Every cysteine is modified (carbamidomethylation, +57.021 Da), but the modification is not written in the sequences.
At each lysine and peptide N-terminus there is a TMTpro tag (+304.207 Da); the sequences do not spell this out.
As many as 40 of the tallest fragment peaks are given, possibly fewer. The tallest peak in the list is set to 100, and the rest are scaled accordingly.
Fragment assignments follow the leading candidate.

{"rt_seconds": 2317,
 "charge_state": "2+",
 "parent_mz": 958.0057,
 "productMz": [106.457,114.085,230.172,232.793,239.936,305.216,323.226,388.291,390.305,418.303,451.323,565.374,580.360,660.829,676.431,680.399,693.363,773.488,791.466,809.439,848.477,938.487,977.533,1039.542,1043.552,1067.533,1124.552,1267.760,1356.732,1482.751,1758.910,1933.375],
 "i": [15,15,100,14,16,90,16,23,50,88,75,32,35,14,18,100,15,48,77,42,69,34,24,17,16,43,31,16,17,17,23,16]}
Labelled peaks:
451.323  y(1)
580.360  y(2)
791.466  y(4)
848.477  y(5)
977.533  y(6)
418.303  b(1)
565.374  b(2)
680.399  b(3)
809.439  b(4)
938.487  b(5)
1067.533  b(6)
1124.552  b(7)
390.305  a(1)
1039.542  a(6)
305.216  intact tag
Proposed peptides:
#1 LFDEEEGPNEK (confidence 0.99)
Elemental formula: C72[13C]14H133N15[15N]4O29 | Calculated monoisotopic mass: 1913.9868 Da | Mass error: +5.3 ppm | Explained intensity: 67% | Organism: Mus musculus | Precursor neutral mass: 1913.997 Da

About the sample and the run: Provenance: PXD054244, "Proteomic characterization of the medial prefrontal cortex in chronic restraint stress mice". Taxonomy: Mus musculus. The sample: material: medial prefrontal cortex. Proteins were proteolysed with trypsin. The instrument was Orbitrap Fusion Lumos.